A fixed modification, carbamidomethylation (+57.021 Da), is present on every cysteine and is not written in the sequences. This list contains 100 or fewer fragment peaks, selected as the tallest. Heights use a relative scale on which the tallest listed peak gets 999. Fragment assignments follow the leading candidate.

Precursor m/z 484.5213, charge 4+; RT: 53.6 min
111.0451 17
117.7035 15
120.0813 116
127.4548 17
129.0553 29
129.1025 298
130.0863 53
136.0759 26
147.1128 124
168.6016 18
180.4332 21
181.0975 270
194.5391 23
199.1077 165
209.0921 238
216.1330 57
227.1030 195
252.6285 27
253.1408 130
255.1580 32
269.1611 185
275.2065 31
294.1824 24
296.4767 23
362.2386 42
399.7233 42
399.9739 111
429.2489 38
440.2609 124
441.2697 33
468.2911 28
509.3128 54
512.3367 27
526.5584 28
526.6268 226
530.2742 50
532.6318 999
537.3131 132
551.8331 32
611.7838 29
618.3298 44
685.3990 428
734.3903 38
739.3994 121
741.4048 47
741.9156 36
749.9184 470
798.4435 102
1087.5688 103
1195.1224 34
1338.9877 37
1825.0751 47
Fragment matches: {"F immonium": 120.0813, "y1-H2O": 129.1025, "y1-NH3": 130.0863, "Y immonium": 136.0759, "y1": 147.1128, "a2": 199.1077, "b2-H2O": 209.0921, "internal-SK": 216.1330, "b2": 227.1030, "y4++": 255.1580, "y2": 275.2065, "y3": 362.2386, "y13++++": 399.7233, "y4": 509.3128, "y13+++": 532.6318, "y11++": 685.3990, "y6": 739.3994, "y12-NH3++": 741.4048, "y12++": 749.9184, "y13++": 798.4435}
Suggested sequence: EPLPEYVRLVTEFSKK (99%)
Modifications: none
Share of listed intensity explained: 65%
Cleavages seen: 9 of 15
Protein: RNA-binding protein NOB1 (NOB1, Q9ULX3)
Protein positions: 57-72
Protein's organism: Homo sapiens
Neutral mass: 1934.056 Da
Order not shown by the fragments: E1-P2, Y6-V10, T11-E12

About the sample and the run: Source species: Homo sapiens. The protease here was trypsin. Precursors were fragmented using HCD.